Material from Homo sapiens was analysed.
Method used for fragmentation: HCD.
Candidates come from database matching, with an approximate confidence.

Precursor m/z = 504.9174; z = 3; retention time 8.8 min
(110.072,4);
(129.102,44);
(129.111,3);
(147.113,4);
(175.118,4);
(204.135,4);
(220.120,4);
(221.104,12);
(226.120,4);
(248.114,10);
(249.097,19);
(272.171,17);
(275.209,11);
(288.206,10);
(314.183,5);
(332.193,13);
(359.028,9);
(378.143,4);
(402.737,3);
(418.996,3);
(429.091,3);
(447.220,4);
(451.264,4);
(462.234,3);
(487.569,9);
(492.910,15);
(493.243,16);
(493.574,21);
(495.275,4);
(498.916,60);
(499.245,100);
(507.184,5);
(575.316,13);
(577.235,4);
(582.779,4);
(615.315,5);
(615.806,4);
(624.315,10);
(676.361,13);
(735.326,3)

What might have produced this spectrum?
QHEEANKTKDQGK (very strong, 99%)

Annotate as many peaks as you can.
110.072 imm. H | 129.102 y(1)-H2O | 147.113 y(1) | 204.135 y(2) | 248.114 b(2)-H2O | 249.097 b(2)-NH3 | 314.183 y(3)-H2O | 332.193 y(3) | 378.143 b(3)-NH3 | 402.737 y(7)^2 | 447.220 y(4) | 462.234 y(12)^3 | 495.275 y(9)^2 | 498.916 precursor-H2O^3 | 499.245 precursor-NH3^3 | 507.184 b(4)-NH3 | 575.316 y(5) | 577.235 b(5)-H2O | 615.315 y(11)-H2O^2 | 615.806 y(11)-NH3^2 | 624.315 y(11)^2 | 676.361 y(6)